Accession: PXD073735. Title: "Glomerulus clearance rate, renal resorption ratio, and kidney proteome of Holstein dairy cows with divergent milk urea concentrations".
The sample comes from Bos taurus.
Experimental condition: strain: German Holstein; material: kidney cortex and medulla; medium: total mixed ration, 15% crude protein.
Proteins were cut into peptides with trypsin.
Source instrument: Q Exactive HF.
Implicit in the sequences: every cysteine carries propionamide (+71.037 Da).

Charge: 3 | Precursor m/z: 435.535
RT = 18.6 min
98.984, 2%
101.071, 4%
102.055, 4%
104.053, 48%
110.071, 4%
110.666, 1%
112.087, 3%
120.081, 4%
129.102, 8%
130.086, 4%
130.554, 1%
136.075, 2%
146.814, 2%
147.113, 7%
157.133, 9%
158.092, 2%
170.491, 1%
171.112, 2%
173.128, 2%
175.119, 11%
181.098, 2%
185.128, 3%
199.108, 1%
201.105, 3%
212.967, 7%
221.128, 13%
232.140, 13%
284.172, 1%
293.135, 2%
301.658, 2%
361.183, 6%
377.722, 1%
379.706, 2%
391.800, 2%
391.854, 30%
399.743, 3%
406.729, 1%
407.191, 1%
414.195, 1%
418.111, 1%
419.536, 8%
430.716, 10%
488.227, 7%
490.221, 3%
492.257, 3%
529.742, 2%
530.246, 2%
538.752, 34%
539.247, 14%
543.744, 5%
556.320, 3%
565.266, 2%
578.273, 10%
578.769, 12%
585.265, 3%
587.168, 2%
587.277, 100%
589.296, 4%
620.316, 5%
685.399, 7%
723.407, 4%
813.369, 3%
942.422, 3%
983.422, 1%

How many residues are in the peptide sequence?
11 residues.

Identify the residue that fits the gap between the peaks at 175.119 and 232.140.
The difference is 57.021, which corresponds to glycine (G), residue mass 57.021.

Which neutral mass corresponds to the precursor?
A neutral mass of 1303.583 Da follows from (m/z − 1.00728) × 3.

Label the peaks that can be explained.
102.055	E immonium
104.053	M immonium
112.087	R-NH3 immonium
158.092	y1-NH3
171.112	int(PT-CO)
175.119	y1
181.098	y3^2+
199.108	int(PT)
201.105	a2
232.140	y2
361.183	y3
391.854	y10^3+
430.716	y7^2+
488.227	y8^2+
490.221	y4
529.742	y9-H2O^2+
530.246	y9-NH3^2+
538.752	y9^2+
578.273	y10-H2O^2+
578.769	y10-NH3^2+
585.265	int(PTDRD)
587.277	y10^2+
589.296	y5

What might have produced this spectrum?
{"MPTDRDVEEGR": "99%"}